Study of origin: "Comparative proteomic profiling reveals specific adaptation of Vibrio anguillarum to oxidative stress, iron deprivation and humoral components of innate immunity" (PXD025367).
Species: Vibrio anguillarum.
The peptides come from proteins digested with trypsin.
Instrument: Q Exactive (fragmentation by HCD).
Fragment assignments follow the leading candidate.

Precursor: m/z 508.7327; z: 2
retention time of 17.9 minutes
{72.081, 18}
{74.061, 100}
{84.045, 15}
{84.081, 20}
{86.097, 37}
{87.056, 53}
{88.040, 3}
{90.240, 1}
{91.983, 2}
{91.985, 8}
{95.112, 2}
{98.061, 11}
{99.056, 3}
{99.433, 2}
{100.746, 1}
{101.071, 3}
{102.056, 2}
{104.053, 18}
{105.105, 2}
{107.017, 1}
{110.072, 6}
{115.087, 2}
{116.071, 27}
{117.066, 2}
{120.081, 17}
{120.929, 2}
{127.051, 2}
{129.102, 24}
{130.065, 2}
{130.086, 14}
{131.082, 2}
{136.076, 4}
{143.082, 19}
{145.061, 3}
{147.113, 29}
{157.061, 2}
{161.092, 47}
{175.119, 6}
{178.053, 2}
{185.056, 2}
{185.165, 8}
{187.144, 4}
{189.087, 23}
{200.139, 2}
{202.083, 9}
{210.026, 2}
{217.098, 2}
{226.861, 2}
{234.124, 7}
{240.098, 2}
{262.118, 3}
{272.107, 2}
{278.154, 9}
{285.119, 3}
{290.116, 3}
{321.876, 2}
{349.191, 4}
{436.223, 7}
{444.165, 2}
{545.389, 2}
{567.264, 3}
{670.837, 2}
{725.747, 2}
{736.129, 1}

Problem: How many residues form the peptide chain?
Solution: 9 residues in total.

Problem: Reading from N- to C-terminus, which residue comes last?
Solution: Lysine, symbol K.

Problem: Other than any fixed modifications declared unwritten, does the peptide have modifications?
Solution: Negative.

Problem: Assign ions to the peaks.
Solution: 147.113 [y1 +K], 278.154 [y2 +M], 349.191 [y3 +A], 436.223 [y4 +S], 567.264 [y5 +M], 189.087 [b2 +TS], 129.102 [y1-H2O], 130.086 [y1-NH3], 285.119 [b3-H2O], 74.061 [a1], 161.092 [a2], 202.083 [SN internal], 234.124 [NF-CO internal], 262.118 [NF internal], 272.107 [MSA-H2O internal], 290.116 [MSA internal], 84.081 [immonium K-NH3], 87.056 [immonium N], 104.053 [immonium M], 120.081 [immonium F]

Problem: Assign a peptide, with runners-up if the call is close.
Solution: TSNFMSAMK, probability 99%